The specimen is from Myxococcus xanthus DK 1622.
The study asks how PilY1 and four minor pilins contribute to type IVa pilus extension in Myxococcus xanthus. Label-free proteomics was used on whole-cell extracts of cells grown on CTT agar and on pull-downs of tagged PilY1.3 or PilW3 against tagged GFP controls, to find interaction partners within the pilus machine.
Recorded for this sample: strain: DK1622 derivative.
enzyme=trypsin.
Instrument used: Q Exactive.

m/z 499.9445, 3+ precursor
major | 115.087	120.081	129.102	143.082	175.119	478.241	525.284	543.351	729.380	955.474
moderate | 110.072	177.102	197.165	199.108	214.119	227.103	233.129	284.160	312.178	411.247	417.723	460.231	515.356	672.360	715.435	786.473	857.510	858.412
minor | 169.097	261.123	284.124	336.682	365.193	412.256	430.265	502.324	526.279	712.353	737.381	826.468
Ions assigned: y1 (175.119); y2 (312.178); y3 (411.247); y4 (525.284); y5 (672.360); y5 2+ (336.682); y6 (729.380); y6 2+ (365.193); y8 (955.474); y8 2+ (478.241); b4 (430.265); b5 (543.351); b8 (826.468); y6-NH3 (712.353); b4-H2O (412.256); a5 (515.356); internal PE-CO (199.108); internal PE (227.103); internal PEG (284.124); immonium H (110.072); immonium F (120.081)
Suggested sequence: KLSTLPEGFNVHR
Match probability: 99%
Modified residues: none; Calculated monoisotopic mass: 1496.8100 Da; Explained intensity: 56%; Cleavages seen: 8 of 12; Protein: oxoglutarate dehydrogenase (succinyl-transferring) (sucA, Q1CZK3); Protein positions: 581-593; Species: Myxococcus xanthus; Order taken from the database: K1-T4, P6-E7
Probable second peptide in the scan: AAAANVELLK (2+, m/z 500.30): b2 (143.082); b3 (214.119); y4 (502.324); y6 (715.435); y7 (786.473); y8 (857.510)